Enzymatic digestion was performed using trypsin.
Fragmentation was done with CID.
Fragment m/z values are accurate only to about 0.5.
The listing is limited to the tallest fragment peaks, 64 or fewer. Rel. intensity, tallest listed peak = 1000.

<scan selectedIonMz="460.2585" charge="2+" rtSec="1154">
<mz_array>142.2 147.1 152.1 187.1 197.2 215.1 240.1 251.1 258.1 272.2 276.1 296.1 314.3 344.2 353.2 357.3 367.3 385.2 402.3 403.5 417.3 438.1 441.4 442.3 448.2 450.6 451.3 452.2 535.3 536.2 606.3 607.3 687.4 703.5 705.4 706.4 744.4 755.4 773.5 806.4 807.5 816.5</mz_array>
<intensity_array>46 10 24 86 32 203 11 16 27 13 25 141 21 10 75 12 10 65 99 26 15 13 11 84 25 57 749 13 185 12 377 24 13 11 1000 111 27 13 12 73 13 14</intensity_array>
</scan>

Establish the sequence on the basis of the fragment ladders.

Neutral mass 918.502 Da (precursor m/z 460.2585, 2+).

y-ion series, C-terminus onward, starting at 19.018 (water plus a proton):
y1 147.1: +128.1 = K/Q
y2 276.1: +129.0 = E
y4 448.2: +172.1 = a gap, perhaps A + T, or D + G
y5 535.3: +87.1 = S
y6 606.3: +71.0 = A
y7 705.4: +99.1 = V
y8 806.4: +101.0 = T
Last y -> MH+ (whole peptide): 113.1 = L/I

b series, N-terminal end first, starting from the mass of a proton (1.007):
b2 215.1: +214.1 = a gap, perhaps D + V, or L/I + T
b3 314.3: +99.2 = V
b4 385.2: +70.9 = A

So far the sequence reads LTVAS<172.1>E(K/Q), with masses in place of the unread parts. Each L may be isoleucine.

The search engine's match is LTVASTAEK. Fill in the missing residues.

TA accounts for the 172.1 gap (calc. 172.085).
Total: 918.502 Da calculated, 918.502 Da from the precursor.

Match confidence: near certain
Fragment ions:
mz,ion
147.1,y1
187.1,a2
197.2,b2-18
215.1,b2
258.1,y2-18
276.1,y2
296.1,b3-18
314.3,b3
353.2,y7^2+
385.2,b4
448.2,y4
451.3,parent-18^2+
535.3,y5
536.2,y5 isotope
606.3,y6
607.3,y6 isotope
705.4,y7
706.4,y7 isotope
806.4,y8
807.5,y8 isotope